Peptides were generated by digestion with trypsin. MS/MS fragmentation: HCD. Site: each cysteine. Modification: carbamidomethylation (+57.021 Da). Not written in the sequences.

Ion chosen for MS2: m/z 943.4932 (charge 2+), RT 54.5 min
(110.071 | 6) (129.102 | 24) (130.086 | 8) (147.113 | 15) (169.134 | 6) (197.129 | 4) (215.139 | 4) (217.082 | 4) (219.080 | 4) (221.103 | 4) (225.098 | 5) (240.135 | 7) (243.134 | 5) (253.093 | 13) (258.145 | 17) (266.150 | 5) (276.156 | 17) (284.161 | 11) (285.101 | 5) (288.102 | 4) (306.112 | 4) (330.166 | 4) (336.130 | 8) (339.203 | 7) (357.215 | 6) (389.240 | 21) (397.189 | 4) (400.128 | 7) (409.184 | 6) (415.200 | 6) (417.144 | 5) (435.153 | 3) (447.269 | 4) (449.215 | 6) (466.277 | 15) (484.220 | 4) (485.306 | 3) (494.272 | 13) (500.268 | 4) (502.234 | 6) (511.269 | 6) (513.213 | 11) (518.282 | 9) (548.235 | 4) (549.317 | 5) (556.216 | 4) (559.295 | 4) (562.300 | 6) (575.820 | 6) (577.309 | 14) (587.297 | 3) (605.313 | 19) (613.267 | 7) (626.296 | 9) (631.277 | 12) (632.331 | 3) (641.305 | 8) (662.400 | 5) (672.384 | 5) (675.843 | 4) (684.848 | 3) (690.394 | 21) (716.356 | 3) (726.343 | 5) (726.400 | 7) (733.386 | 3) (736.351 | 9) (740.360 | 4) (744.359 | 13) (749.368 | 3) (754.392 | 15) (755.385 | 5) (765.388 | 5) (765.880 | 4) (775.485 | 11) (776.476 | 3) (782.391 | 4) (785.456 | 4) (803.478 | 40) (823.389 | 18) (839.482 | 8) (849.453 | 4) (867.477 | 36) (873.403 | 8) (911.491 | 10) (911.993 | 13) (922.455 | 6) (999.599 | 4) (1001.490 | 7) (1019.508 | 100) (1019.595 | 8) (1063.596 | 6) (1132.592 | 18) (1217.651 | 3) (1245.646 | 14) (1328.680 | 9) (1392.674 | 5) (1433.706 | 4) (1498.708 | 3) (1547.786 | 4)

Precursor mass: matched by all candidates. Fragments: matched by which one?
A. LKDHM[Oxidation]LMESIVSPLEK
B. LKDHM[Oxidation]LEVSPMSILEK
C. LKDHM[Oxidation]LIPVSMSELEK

C
Matched b and y fragment ions: 11 for A, 10 for B and 19 for C.

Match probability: 0.99
Ions assigned: 110.071 Imm-H, 129.102 y1-H2O, 130.086 y1-NH3, 147.113 y1, 169.134 int PV-CO, 197.129 int PV, 215.139 int EL-CO, 217.082 int SE, 219.080 int SM, 225.098 int DH-CO, 243.134 int EL, 253.093 int DH, 258.145 y2-H2O, 266.150 int PVS-H2O, 276.156 y2, 284.161 int PVS, 285.101 int HM[Oxidation], 288.102 int SMS-H2O, 306.112 int SMS, 330.166 int SEL, 339.203 b3-H2O, 357.215 b3, 389.240 y3, 400.128 int DHM[Oxidation], 415.200 int PVSM, 435.153 int SMSE, 466.277 a4, 494.272 b4, 500.268 y4-H2O, 502.234 int PVSMS, 511.269 int HM[Oxidation]LI, 513.213 int DHM[Oxidation]L, 518.282 y4, 575.820 b10++, 577.309 b5-CH4SO, 605.313 y5, 631.277 int PVSMSE, 632.331 b11-H2O++, 641.305 b5, 675.843 b12-H2O++, 684.848 b12++, 690.394 b6-CH4SO, 726.400 a6, 733.386 y13-CH4SO++, 736.351 y6, 754.392 b6, 765.388 y13++, 803.478 b7-CH4SO, 823.389 y7, 839.482 a7, 867.477 b7, 911.491 prec-CH4SO++, 911.993 prec-CH4SO++ iso1, 922.455 y8, 999.599 b9-CH4SO, 1001.490 y9-H2O, 1019.508 y9, 1063.596 b9, 1132.592 y10